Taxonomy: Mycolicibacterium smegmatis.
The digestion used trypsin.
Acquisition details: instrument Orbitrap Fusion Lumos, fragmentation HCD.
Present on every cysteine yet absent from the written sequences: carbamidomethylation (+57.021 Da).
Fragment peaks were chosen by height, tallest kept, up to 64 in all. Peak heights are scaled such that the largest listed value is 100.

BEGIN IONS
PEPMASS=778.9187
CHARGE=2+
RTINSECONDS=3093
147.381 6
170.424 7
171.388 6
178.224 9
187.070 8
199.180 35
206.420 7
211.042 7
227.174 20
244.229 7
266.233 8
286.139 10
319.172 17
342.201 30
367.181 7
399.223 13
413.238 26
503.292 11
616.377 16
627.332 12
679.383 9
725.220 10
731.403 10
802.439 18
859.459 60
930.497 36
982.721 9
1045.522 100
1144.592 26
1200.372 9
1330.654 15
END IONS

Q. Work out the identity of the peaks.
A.
319.172 y3
503.292 y5
616.377 y6
731.403 y7
802.439 y8
859.459 y9
930.497 y10
1045.522 y11
1144.592 y12
1330.654 y14
227.174 b2
342.201 b3
413.238 b4
627.332 b6
199.180 a2
187.070 int(DA)
286.139 int(DAV)
399.223 int(LDAV)

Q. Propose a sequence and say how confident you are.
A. LLDAVDAGADLAIGSR
Estimated probability: 99%
Alternatives: none close

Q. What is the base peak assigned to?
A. m/z 1045.522 represents y11, namely the last 11 residues (DAGADLAIGSR), charge 1+.